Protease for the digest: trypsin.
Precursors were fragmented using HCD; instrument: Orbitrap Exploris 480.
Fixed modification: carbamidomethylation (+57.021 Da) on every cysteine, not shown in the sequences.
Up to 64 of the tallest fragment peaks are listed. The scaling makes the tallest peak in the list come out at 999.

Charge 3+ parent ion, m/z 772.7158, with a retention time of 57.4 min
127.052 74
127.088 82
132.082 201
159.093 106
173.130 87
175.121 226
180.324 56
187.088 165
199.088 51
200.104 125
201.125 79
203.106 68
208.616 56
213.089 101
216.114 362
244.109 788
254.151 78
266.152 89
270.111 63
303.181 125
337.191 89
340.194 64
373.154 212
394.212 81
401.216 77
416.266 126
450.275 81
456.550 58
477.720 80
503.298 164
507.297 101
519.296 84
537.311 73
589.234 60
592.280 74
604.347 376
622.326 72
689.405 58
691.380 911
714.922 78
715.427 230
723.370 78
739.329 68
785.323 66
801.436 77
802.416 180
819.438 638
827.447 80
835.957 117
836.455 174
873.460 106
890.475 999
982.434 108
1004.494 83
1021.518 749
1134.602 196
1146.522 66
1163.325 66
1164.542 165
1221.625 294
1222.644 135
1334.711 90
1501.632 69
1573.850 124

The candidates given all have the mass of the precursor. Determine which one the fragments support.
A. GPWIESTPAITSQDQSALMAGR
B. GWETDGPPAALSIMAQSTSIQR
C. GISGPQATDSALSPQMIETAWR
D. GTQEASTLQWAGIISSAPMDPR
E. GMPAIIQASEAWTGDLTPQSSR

The answer is GWETDGPPAALSIMAQSTSIQR, option B.

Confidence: high
Labelled peaks:
ion	m/z
imm(W)	159.09
LS-CO internal	173.13
y1	175.12
AQ internal	200.10
LS internal	201.13
a2	216.11
b2	244.11
PPA internal	266.15
DGP internal	270.11
y2	303.18
y6-H2O 2+	337.19
b3	373.15
y7-H2O 2+	401.22
y3	416.27
PPAAL internal	450.28
y4	503.30
PPAALS internal	537.31
b5	589.23
y5	604.35
y6	691.38
y7-H2O	801.44
y7-NH3	802.42
y7	819.44
y16-NH3 2+	827.45
y16 2+	835.96
y16 2+ isotope	836.46
y8	890.48
b10	982.43
y9-NH3	1004.49
y9	1021.52
y10	1134.60
b12-H2O	1164.54
y11	1221.63
y12	1334.71
y15	1573.85